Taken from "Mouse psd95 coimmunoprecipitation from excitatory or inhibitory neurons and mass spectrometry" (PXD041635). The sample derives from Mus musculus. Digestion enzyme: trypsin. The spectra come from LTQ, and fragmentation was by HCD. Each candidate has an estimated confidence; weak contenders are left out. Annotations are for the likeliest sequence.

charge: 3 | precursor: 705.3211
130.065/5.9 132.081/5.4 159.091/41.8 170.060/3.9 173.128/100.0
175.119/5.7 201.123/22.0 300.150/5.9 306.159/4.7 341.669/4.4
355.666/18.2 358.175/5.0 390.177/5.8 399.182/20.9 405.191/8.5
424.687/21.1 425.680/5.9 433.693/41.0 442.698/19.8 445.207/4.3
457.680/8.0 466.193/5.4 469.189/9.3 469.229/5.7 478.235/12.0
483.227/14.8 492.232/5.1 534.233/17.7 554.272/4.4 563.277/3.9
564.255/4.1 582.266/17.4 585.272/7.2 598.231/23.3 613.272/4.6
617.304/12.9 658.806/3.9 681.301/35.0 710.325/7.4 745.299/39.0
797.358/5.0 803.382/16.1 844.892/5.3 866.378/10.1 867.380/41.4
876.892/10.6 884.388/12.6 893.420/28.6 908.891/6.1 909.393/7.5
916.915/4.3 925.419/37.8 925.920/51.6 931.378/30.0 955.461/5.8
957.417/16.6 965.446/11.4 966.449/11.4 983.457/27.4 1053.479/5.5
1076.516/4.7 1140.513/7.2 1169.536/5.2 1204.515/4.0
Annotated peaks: 175.119 [y(1)]; 469.189 [y(3)]; 598.231 [y(4)]; 745.299 [y(5)]; 931.378 [y(6)]; 466.193 [y(6)(2+)]; 1204.515 [y(9)]; 908.891 [y(14)(2+)]; 957.417 [y(15)(2+)]; 201.123 [b(2)]; 405.191 [y(3)-CH4SO]; 534.233 [y(4)-CH4SO]; 681.301 [y(5)-CH4SO]; 867.380 [y(6)-CH4SO]; 457.680 [y(6)-NH3(2+)]; 966.449 [y(7)-CH4SO]; 1053.479 [y(8)-CH4SO]; 1140.513 [y(9)-CH4SO]; 876.892 [y(14)-CH4SO(2+)]; 925.419 [y(15)-CH4SO(2+)]; 893.420 [b(8)-NH3]; 173.128 [a(2)]; 358.175 [PPY internal]; 445.207 [PPYS internal]; 582.266 [PPYSH internal]; 613.272 [PYSHQ internal]; 710.325 [PPYSHQ internal]; 159.091 [imm. W]; 909.393 [y(14)(2+) iso1]; 925.920 [y(15)-CH4SO(2+) iso1]
Call: TVPPYSHQSSVWFEM[+15.9949]M[+15.9949]R, very high
Mods: oxidation on M15 and oxidation on M16
Bonds covered: 8 of 16
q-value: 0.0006
Protein: Glutamate receptor ionotropic, NMDA 1 (Grin1, P35438)
Location: 140-156
Species: Mus musculus